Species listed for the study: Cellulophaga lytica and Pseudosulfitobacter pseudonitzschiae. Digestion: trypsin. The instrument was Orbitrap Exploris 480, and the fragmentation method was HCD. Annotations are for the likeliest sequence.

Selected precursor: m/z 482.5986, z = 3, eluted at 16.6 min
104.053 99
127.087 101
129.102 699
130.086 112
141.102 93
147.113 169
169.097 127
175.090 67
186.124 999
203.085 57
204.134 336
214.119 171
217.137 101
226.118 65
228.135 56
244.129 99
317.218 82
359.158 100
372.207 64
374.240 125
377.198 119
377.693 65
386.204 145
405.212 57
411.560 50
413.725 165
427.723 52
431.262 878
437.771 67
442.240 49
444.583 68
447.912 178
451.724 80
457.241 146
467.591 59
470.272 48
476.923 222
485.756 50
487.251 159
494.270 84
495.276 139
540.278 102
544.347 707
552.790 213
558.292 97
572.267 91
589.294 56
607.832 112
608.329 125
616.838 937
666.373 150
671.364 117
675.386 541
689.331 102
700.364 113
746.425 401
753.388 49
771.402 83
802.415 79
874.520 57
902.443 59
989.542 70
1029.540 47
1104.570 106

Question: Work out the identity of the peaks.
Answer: [(147.113, "y(1)"), (204.134, "y(2)"), (317.218, "y(3)"), (374.240, "y(4)"), (431.262, "y(5)"), (544.347, "y(6)"), (675.386, "y(7)"), (746.425, "y(8)"), (874.520, "y(9)"), (989.542, "y(10)"), (495.276, "y(10)^2"), (1104.570, "y(11)"), (552.790, "y(11)^2"), (616.838, "y(12)^2"), (411.560, "y(12)^3"), (666.373, "y(13)^2"), (444.583, "y(13)^3"), (214.119, "b(2)"), (457.241, "b(4)"), (572.267, "b(5)"), (700.364, "b(6)"), (771.402, "b(7)"), (386.204, "b(7)^2"), (902.443, "b(8)"), (451.724, "b(8)^2"), (129.102, "y(1)-H2O"), (130.086, "y(1)-NH3"), (607.832, "y(12)-H2O^2"), (608.329, "y(12)-NH3^2"), (753.388, "b(7)-H2O"), (377.198, "b(7)-H2O^2"), (377.693, "b(7)-NH3^2"), (186.124, "a(2)"), (476.923, "precursor-NH3^3"), (175.090, "internal-AM-CO"), (203.085, "internal-AM"), (228.135, "internal-IGG"), (244.129, "internal-KD"), (359.158, "internal-KDD"), (487.251, "internal-KDDK"), (104.053, "immonium M")]

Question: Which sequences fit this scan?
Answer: NVKDDKAMIGGLGK [high]